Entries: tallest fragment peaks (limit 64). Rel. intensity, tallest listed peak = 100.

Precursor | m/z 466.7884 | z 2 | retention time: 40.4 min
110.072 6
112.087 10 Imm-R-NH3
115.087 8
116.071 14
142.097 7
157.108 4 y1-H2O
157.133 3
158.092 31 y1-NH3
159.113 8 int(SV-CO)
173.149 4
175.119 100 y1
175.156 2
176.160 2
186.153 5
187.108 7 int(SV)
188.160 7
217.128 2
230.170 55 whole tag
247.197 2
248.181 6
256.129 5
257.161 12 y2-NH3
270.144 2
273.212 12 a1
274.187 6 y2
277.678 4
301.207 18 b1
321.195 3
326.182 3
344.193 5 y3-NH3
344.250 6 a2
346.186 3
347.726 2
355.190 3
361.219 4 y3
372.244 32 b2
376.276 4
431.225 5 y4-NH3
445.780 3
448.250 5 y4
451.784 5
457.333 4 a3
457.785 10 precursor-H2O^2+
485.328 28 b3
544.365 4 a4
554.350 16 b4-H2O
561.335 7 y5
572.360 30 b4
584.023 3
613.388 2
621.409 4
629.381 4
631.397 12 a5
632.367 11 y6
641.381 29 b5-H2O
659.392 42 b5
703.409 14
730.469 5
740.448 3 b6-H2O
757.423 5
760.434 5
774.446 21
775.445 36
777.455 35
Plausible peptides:
1. (+229.16)-AALSSVR (prob. 99%)
PTMs: a TMT 6/10/11-plex tag on the N-terminus | Theoretical neutral mass: 931.5654 Da | Bonds covered: 6 of 6 | Protein match: Zinc finger CCCH domain-containing protein 11A (Zc3h11a, Q6NZF1) | Protein positions: 558-564 | Taxon: Mus musculus | Observed mass: 931.562 Da | Order not shown by the fragments: none

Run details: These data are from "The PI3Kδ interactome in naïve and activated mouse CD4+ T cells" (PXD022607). The sample under study is from Mus musculus. Sample conditions: material: CD4+ T cell blasts; extract: streptavidin affinity purification; mixed: p110δ-AviTag vs control pull-down, unstimulated vs TCR-stimulated. enzyme=trypsin. Fragmentation: HCD; instrument: Q Exactive Plus.